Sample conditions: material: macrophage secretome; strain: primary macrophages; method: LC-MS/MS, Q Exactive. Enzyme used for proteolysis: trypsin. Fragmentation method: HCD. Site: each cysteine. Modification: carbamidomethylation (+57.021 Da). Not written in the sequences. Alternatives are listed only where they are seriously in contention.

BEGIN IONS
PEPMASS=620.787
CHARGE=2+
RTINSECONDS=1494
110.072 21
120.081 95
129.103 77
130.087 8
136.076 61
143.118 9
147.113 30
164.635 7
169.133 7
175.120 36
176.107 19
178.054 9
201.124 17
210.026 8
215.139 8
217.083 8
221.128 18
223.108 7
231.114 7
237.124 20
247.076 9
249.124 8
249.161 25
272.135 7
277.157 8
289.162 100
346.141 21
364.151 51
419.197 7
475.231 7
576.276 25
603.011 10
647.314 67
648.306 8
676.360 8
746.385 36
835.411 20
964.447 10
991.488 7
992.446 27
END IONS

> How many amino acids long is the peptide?
A total of 11 residues.

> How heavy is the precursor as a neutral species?
Take the m/z, subtract 1.00728, multiply what remains by 2, and you get 1239.559 Da.

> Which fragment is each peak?
289.162 is y2; 120.081 is Imm-F; 647.314 is y6; 364.151 is b3; 175.120 is y1; 746.385 is y7; 992.446 is y9; 576.276 is y5; 346.141 is b3-18; 221.128 is a2; 247.076 is internal DM; 249.124 is b2; 217.083 is internal TD; 475.231 is y4; 272.135 is y2-17; 231.114 is b2-18

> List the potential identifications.
FTDMVATAN(deam)NR 95%

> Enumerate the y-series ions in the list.
y1, y2, y4, y5, y6, y7 and y9.

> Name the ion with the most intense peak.
You are looking at y2 at m/z 289.162, which corresponds to the last 2 residues (NR), charge 1+.